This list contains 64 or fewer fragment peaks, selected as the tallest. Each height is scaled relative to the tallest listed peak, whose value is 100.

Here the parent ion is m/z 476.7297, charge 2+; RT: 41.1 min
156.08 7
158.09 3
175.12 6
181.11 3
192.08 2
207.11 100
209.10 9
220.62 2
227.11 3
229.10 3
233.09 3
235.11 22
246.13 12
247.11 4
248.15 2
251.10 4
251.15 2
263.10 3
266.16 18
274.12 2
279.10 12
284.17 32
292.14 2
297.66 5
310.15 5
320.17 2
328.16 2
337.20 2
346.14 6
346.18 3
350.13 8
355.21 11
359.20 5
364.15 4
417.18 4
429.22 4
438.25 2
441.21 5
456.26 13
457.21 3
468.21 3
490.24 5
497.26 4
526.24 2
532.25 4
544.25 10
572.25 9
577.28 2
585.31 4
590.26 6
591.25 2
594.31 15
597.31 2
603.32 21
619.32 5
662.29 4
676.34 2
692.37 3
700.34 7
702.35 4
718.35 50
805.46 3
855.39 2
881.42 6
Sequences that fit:
1. AYDFTAHK	secure
Mods: none
Matched intensity: 69%
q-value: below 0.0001
Source protein: Probable cytosol aminopeptidase (pepA, Q5LQN5)
Residues: 131-138
Assignments: internal AH-CO 181.11, a_2 207.11, internal AH 209.10, b_2 235.11, internal YD-CO 251.10, internal DF 263.10, y_2-H2O 266.16, internal YD 279.10, y_2 284.17, internal TAH-H2O 292.14, internal TAH 310.15, y_3-H2O 337.20, internal DFT-H2O 346.14, b_3 350.13, y_3 355.21, internal DFT 364.15, y_4-H2O 438.25, y_7^2 441.21, y_4 456.26, y_5-H2O 585.31, y_5 603.32, y_6-H2O 700.34, y_6 718.35, y_7 881.42

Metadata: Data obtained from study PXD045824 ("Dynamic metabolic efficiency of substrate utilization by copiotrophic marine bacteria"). The study covers Alteromonas macleodii and Ruegeria pomeroyi DSS-3. Recorded for this sample: strain: DSS-3; material: cells; medium: glucose + acetate. Cleaved with trypsin. Acquisition instrument: Orbitrap Fusion.